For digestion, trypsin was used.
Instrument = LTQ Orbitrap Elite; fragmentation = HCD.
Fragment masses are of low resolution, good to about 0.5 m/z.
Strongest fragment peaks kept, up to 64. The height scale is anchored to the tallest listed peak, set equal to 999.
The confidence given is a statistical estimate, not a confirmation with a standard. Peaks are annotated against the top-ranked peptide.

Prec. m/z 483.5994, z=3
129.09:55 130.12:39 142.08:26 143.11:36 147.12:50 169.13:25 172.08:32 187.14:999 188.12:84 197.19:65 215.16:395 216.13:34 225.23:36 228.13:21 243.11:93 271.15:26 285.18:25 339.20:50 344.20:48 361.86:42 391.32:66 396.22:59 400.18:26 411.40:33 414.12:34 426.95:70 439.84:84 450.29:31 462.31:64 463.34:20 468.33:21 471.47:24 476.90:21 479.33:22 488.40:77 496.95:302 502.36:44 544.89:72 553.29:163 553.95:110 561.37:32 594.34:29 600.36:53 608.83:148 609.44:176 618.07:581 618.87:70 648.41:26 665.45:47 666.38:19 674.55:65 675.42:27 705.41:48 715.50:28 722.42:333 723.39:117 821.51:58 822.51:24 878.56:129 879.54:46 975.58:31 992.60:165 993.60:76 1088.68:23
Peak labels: 147.12 -> y1 +K, 502.36 -> y4 +RAQ, 665.45 -> y5 +Y, 722.42 -> y6 +G, 361.86 -> y6²⁺, 821.51 -> y7 +V, 411.40 -> y7²⁺, 878.56 -> y8 +G, 439.84 -> y8²⁺, 992.60 -> y9 +N, 496.95 -> y9²⁺, 618.07 -> y11²⁺ +EI, 674.55 -> y12²⁺ +L, 215.16 -> b2 +TL, 344.20 -> b3 +E, 648.41 -> y5-NH3, 608.83 -> y11-H2O²⁺, 197.19 -> b2-H2O, 187.14 -> a2, 553.29 -> b5-H2O or y10²⁺, 666.38 -> y5+i, 723.39 -> y6+i, 822.51 -> y7+i, 879.54 -> y8+i, 993.60 -> y9+i
Proposed peptide: TLEINGVGYRAQK (confident, 99%)
PTMs: none
Formula: C63H105N19O20
Mass error: -1.3 ppm
Intensity explained: 69%
Backbone bonds with an ion: 10 of 12
Protein match: Large ribosomal subunit protein uL6 (rplF, B8I7Z4)
Position in protein: 87-99
Neutral mass: 1447.776 Da
Order not fixed by the main ion series: R10-Q12